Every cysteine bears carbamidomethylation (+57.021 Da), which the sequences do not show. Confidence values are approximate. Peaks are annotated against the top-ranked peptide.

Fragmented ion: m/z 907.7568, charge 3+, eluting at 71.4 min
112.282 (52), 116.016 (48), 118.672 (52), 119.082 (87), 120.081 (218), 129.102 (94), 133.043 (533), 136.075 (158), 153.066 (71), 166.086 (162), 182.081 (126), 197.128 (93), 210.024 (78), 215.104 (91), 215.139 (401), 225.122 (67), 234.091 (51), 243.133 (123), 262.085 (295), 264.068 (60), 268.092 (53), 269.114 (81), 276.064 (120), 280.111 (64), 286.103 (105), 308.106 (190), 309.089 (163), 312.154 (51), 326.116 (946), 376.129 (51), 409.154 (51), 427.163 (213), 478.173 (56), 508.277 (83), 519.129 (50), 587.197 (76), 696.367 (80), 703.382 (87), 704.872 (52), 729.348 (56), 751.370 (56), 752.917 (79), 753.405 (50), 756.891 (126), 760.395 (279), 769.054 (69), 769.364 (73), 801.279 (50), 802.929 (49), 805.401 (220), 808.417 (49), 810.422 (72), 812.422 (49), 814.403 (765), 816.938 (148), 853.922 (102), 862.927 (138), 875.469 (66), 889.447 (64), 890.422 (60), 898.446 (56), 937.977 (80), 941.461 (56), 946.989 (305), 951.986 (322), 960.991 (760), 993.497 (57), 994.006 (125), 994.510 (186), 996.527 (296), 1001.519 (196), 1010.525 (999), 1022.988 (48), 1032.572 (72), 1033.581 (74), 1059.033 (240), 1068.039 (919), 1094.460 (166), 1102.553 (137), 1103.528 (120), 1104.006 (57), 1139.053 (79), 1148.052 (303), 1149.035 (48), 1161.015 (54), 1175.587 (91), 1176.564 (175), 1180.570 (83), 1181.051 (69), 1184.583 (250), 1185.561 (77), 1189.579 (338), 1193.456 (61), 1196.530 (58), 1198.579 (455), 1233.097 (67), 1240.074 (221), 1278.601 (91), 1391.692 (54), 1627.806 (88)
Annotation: 166.086 (y1) | 326.116 (y2) | 427.163 (y3) | 587.197 (y4) | 1094.460 (y9) | 1103.528 (y19++) | 1240.074 (y22++) | 243.133 (b2) | 729.348 (b7) | 756.891 (b14++) | 1627.806 (b15) | 814.403 (b15++) | 862.927 (b16++) | 960.991 (b18++) | 1010.525 (b19++) | 1068.039 (b20++) | 1148.052 (b21++) | 1198.579 (b22++) | 1278.601 (b23++) | 308.106 (y2-H2O) | 409.154 (y3-H2O) | 225.122 (b2-H2O) | 312.154 (b3-H2O) | 805.401 (b15-H2O++) | 853.922 (b16-H2O++) | 951.986 (b18-H2O++) | 1001.519 (b19-H2O++) | 1059.033 (b20-H2O++) | 1139.053 (b21-H2O++) | 1189.579 (b22-H2O++) | 215.139 (a2) | 197.128 (int(PV)) | 215.104 (int(VD)) | 234.091 (int(CT-CO)) | 262.085 (int(CT)) | 276.064 (int(DC)) | 508.277 (int(PPVVD)) | 120.081 (imm(F)) | 133.043 (imm(C(cam)))
Putative IDs:
1) ELSADGRPVTTQTRDPPVVDCTCF 99%
Modifications: only the fixed ones
Calculated mass: 2720.2534 Da
Mass error: -1.8 ppm
Intensity explained: 65%
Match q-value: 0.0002
Protein match: Vesicular glutamate transporter 1 (SLC17A7, Q9P2U7)
Neutral mass: 2720.249 Da
Order not shown by the fragments: E1-L2, S3-D5, G6-R7, P8-R14, P17-V18

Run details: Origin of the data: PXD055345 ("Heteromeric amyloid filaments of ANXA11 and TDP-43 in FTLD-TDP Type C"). Sampled organism(s): Homo sapiens. Experimental condition: material: prefrontal cortex, sarkosyl-insoluble filament extract; clinical group: FTLD-TDP type C; extract: sarkosyl-insoluble, chymotrypsin digest; fraction: 2. The proteins were cleaved with chymotrypsin. The instrument was Q Exactive Plus, and the fragmentation method was HCD.